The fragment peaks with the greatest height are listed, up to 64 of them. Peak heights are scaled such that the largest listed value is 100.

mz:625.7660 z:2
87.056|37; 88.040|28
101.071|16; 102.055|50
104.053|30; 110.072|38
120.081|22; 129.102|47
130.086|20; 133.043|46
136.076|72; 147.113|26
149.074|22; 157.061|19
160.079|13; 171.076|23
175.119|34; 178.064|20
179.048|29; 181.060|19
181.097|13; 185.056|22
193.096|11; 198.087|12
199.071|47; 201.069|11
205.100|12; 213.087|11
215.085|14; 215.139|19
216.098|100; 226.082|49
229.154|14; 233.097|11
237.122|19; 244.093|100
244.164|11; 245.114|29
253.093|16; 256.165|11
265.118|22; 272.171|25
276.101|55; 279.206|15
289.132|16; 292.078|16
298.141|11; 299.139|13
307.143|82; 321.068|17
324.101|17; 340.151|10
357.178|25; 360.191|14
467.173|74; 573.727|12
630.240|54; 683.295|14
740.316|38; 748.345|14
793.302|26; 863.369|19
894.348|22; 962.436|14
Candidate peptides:
1. NELTYYC(cam)C(cam)K | almost certain, 99%
Modified residues: carbamidomethylation on C7 and carbamidomethylation on C8; Precursor error: +5.4 ppm; Intensity explained: 48%; Bond coverage: 7 of 8; Protein's organism: Homo sapiens; Order taken from the database: N1-E2
Annotation: 87.056 = a1, 102.055 = imm(E), 129.102 = y1-H2O, 130.086 = y1-NH3, 133.043 = imm(C(cam)), 136.076 = imm(Y), 147.113 = y1, 216.098 = a2, 226.082 = b2-H2O, 244.093 = b2, 289.132 = y2-H2O, 307.143 = y2, 340.151 = b3-NH3, 357.178 = b3, 467.173 = y3, 630.240 = y4, 793.302 = y5, 894.348 = y6

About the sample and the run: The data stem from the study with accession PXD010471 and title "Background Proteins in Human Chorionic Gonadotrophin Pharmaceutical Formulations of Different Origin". The sample is from Homo sapiens. Peptides were generated by digestion with trypsin. Instrument: Q Exactive, HCD.